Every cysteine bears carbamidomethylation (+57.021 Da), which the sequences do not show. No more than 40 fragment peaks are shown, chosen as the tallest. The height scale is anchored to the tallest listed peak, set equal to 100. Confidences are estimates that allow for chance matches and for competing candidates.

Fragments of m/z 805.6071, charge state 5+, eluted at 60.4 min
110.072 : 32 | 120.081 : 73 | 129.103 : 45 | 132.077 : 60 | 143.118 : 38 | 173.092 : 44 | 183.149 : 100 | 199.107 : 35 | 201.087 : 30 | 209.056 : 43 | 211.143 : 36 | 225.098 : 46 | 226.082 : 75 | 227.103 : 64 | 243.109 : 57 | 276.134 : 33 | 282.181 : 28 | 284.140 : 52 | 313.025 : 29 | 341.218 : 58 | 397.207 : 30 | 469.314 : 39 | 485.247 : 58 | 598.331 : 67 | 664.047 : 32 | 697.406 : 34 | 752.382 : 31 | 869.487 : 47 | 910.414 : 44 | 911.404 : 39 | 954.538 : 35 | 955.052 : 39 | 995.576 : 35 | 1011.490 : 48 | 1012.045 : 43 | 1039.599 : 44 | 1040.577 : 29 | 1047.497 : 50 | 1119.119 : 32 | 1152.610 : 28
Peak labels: {"110.07": "immonium H", "120.08": "immonium F", "129.10": "y(1)-H2O", "225.10": "b(2)-H2O", "226.08": "b(2)-NH3", "243.11": "b(2)", "341.22": "int(QLV)", "485.25": "y(4)", "598.33": "y(5)", "697.41": "y(6)", "869.49": "y(15)++", "954.54": "y(17)++", "1039.60": "y(9)"}
Proposed peptide: NQPEVDMSDRGISNMLDVNGLFTLSHITQLVLSHNK picked at isotope +1
Posterior probability: 35%
Competing matches: NQPEVDMSDRGISNMLDVN[Deamidated]GLFTLSHITQLVLSHNK 25%; anything else 40%
Neutral mass: 4022.999 Da (M+1 peak)

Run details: Organism of origin: Homo sapiens. Digestion: trypsin. Spectra were acquired by HCD fragmentation.